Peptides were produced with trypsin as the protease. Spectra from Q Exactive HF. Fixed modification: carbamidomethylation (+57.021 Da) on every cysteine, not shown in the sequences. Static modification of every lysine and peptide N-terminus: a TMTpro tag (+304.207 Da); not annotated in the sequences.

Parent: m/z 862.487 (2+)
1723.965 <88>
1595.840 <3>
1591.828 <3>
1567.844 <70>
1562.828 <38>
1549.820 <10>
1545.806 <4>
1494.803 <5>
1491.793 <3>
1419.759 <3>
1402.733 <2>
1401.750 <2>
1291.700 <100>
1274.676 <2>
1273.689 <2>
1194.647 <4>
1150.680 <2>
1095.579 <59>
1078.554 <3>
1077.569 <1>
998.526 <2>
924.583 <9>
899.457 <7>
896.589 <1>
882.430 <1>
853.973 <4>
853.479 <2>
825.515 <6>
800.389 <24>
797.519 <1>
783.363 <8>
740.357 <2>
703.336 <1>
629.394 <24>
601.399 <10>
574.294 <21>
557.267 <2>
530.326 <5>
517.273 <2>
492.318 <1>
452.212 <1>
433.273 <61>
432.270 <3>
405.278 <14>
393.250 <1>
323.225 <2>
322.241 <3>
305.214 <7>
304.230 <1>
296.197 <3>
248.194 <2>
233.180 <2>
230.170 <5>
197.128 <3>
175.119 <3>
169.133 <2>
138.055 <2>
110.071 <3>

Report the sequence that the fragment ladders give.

With m/z 862.487 and charge 2+, the precursor has a neutral mass of 1722.959 Da.

y ions read from the C-terminal end; the starting point is water plus a proton (19.018):
y1 175.119: +156.101 = R
y 517.273: +342.154 = a gap (residues unknown)
y 574.294: +57.021 = G
y 703.336: +129.042 = E
y 800.389: +97.053 = P
y 899.457: +99.068 = V
y 998.526: +99.069 = V
y 1095.579: +97.053 = P
y 1194.647: +99.068 = V
y 1291.700: +97.053 = P
Beyond the last y ion, up to the whole peptide (MH+): 432.27 = Q with the terminal +304.21

The b series goes from the N-terminus, and its starting value is a proton (1.007):
b1 433.273: +432.266 = Q with the terminal +304.21
b2 530.326: +97.053 = P
b3 629.394: +99.068 = V
b5 825.515: +196.121 = a gap that could be P + V
b6 924.583: +99.068 = V
b8 1150.680: +226.097 = a gap that could be E + P

That gives QPVPVVPEG<342.154>R; these steps do not settle the rest.

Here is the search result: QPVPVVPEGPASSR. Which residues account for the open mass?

342.154: PASS, 342.154 by calculation
The peptide's calculated mass is 1722.959 Da.

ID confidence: 99%
Annotated peaks: int(PV-CO) (169.133) | y1 (175.119) | int(PV) (197.128) | int(VPV) (296.197) | intact tag (305.214) | int(PVPV) (393.250) | a1 (405.278) | b1 (433.273) | int(PEGPA) (452.212) | int(PVPVV) (492.318) | y5 (517.273) | b2 (530.326) | y6-NH3 (557.267) | y6 (574.294) | a3 (601.399) | b3 (629.394) | y7 (703.336) | y8-NH3 (783.363) | a5 (797.519) | y8 (800.389) | b5 (825.515) | precursor-H2O++ (853.479) | precursor-NH3++ (853.973) | y9-NH3 (882.430) | a6 (896.589) | y9 (899.457) | b6 (924.583) | y10 (998.526) | y11-H2O (1077.569) | y11-NH3 (1078.554) | y11 (1095.579) | b8 (1150.680) | y12 (1194.647) | y13-H2O (1273.689) | y13-NH3 (1274.676) | y13 (1291.700) | precursor (1723.965)